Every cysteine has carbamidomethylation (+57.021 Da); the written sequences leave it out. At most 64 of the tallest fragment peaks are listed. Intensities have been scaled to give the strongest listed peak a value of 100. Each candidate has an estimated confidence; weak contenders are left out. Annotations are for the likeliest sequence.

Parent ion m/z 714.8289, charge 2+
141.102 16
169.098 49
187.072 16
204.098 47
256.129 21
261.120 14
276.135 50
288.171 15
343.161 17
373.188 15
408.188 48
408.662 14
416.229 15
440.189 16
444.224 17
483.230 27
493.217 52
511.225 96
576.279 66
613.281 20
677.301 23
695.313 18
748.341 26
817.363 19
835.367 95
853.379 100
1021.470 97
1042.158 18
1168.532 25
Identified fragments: 204.098 is y2; 261.120 is y3; 408.188 is y4; 576.279 is y6; 440.189 is b5; 511.225 is b6; 695.313 is b8; 853.379 is b10; 1021.470 is b12; 1168.532 is b13; 613.281 is b14++; 187.072 is y2-NH3; 493.217 is b6-H2O; 677.301 is b8-H2O; 748.341 is b9-H2O; 835.367 is b10-H2O; 483.230 is a6; 141.102 is internal-AP-CO; 169.098 is internal-AP; 256.129 is internal-SAP; 276.135 is internal-AFG; 343.161 is internal-SAPS; 373.188 is internal-PAFG; 444.224 is internal-PAFGA
Putative peptide: GTGHSAPSASPAFGAN [highly likely]
Mods: none
Molecular formula: C60H89N19O22
Backbone bonds with an ion: 7 of 15
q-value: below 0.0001
From protein: Nuclear pore complex protein Nup153 (Nup153, E9Q3G8)
Protein positions: 1294-1309
Organism: Mus musculus
Order taken from the database: G1-S5, P7-S8, A9-S10, P11-A12, A15-N16

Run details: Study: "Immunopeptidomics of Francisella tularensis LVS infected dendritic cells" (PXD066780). MHC-II (I-Ab) complexes were immunoprecipitated with Y-3P antibody, acid-eluted and cleaned by SCX and C18 solid-phase extraction. Bacterial pellets were lysed in SDC and digested with Lys-C/trypsin. Nano-LC C18 reversed phase with positive-mode HCD DDA on a Q Exactive. Protease: none. Instrument = Q Exactive.